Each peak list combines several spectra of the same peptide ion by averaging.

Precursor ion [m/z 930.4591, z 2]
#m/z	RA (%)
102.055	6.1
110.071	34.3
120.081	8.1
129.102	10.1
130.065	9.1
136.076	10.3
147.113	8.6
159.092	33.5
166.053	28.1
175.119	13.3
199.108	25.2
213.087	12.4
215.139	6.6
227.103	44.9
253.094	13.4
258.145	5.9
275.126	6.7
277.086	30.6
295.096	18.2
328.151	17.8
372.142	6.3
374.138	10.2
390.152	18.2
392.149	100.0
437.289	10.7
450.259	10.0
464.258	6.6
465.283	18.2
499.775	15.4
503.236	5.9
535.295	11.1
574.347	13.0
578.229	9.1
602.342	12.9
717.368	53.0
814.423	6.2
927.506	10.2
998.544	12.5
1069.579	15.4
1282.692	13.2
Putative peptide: ITIHHDPIAAVNWPEM(ox)
Chance of being right: 99%
Calculated mass: 1858.9036 Da | Explained intensity: 88% | Cleavages seen: 12 of 15 | Protein match: Cation efflux system protein CusF (cusF, P77214) | Protein positions: 54-69
Peak assignments: 102.055 (imm. E), 110.071 (imm. H), 159.092 (imm. W), 166.053 (y1), 199.108 (internal PE-CO), 213.087 (internal DP), 215.139 (b2), 227.103 (internal PE), 253.094 (internal HD), 275.126 (internal HH), 277.086 (y2-H2O), 295.096 (y2), 328.151 (y3-CH4SO), 374.138 (y3-H2O), 390.152 (internal HHD), 392.149 (y3), 437.289 (a4), 464.258 (b8^2+), 465.283 (b4), 499.775 (b9^2+), 503.236 (internal IHHD), 535.295 (b10^2+), 574.347 (a5), 578.229 (y4), 602.342 (b5), 717.368 (b6), 814.423 (b7), 927.506 (b8), 998.544 (b9), 1069.579 (b10), 1282.692 (b12)

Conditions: The analysed material came from Escherichia coli. Fragmentation technique: HCD.